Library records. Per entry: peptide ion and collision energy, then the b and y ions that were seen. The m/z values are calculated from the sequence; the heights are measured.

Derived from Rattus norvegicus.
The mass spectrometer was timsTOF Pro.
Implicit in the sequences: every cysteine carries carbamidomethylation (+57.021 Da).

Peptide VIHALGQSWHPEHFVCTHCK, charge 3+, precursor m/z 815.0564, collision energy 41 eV
307.143 35 y2
350.219 40 b3
403.730 61 b8^2
421.256 100 b4
534.340 51 b5
545.250 25 y4
565.299 66 b10^2
657.790 29 y10^2
719.420 50 b7
726.319 53 y11^2
746.876 66 b13^2
804.349 73 y6
806.452 7 b8
862.875 37 y13^2
951.418 50 y7
955.415 55 y15^2
992.531 34 b9
1011.957 58 y16^2
1047.475 81 y17^2
1116.005 72 y18^2
1129.590 18 b10
1314.572 20 y10

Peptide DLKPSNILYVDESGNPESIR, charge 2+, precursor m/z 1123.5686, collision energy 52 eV
601.330 48 y5
772.395 38 y7
881.509 37 b8
988.469 63 y9
1103.496 43 y10
1143.641 23 b10
1202.565 20 y11
1258.668 48 b11
1365.628 24 y12
1387.710 47 b12
1478.712 100 y13

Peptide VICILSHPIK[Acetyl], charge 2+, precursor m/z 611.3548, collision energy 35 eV
213.160 32 b2
302.207 26 y2
373.190 43 b3
399.260 74 y3
486.274 20 b4
536.319 32 y4
599.359 43 b5
623.351 39 y5
686.391 18 b6
736.435 90 y6
823.449 26 b7
849.519 48 y7
1009.550 100 y8
1033.586 16 b9
1122.634 7 y9

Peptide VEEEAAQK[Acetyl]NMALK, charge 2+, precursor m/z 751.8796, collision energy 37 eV
229.118 100 b2
331.234 32 y3
358.161 27 b3
462.274 78 y4
487.203 34 b4
558.241 35 b5
576.317 44 y5
629.278 28 b6
746.423 38 y6
757.336 28 b7
874.482 60 y7
927.442 28 b8
945.519 34 y8
1016.556 27 y9
1041.485 20 b9
1145.598 21 y10
1172.525 22 b10
1243.562 12 b11
1274.641 20 y11
1403.683 19 y12

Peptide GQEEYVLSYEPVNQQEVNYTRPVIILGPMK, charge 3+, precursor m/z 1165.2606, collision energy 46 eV
444.173 75 b4
545.312 71 y5
607.236 40 b5
706.304 92 b6
819.388 100 b7
865.487 90 y15^2
906.420 53 b8
929.516 58 y16^2
1069.484 67 b9
1148.628 69 y20^2
1198.526 50 b10
1213.149 91 y21^2
1338.197 44 y23^2
1394.739 37 y24^2
1444.273 43 y25^2
1525.805 66 y26^2

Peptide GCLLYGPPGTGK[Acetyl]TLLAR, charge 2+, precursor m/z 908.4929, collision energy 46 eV
218.059 70 b2
246.156 38 y2
331.143 70 b3
444.228 64 b4
573.372 39 y5
607.291 48 b5
664.312 55 b6
743.477 30 y6
761.365 41 b7
800.499 41 y7
858.418 14 b8
901.547 37 y8
958.568 9 y9
1016.487 39 b10
1055.621 46 y10
1073.508 25 b11
1152.674 100 y11
1209.695 81 y12
1372.758 16 y13